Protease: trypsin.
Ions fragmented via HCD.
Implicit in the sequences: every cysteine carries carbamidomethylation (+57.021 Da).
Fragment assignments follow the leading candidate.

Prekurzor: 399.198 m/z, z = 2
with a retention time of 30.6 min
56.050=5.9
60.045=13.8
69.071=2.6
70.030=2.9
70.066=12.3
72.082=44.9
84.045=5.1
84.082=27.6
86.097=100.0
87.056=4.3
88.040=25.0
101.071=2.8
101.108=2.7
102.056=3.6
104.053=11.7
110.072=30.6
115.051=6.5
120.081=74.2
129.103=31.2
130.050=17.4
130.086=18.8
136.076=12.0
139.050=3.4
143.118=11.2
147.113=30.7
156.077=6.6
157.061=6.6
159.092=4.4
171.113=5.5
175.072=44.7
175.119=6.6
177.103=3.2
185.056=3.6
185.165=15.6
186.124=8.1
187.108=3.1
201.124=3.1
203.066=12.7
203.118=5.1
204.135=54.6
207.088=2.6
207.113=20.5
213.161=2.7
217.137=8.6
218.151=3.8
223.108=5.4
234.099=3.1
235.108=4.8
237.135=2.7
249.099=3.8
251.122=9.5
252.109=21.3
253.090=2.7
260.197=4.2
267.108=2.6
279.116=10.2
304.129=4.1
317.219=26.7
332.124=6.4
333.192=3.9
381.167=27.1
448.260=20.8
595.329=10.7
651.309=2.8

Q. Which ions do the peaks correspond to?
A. 147.11 -> y1, 204.14 -> y2, 317.22 -> y3, 448.26 -> y4, 595.33 -> y5, 203.07 -> b2, 129.10 -> y1-18, 130.09 -> y1-17, 186.12 -> y2-18, 187.11 -> y2-17, 185.06 -> b2-18, 332.12 -> b3-18, 88.04 -> a1, 175.07 -> a2, 143.12 -> int(IG-28), 171.11 -> int(IG), 207.11 -> int(SF-28), 235.11 -> int(SF), 251.12 -> int(FM-28), 279.12 -> int(FM), 60.05 -> imm(S), 84.08 -> imm(K-17), 86.10 -> imm(L/I), 101.11 -> imm(K), 104.05 -> imm(M), 120.08 -> imm(F)

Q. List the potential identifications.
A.
1. DSFMIGK 99%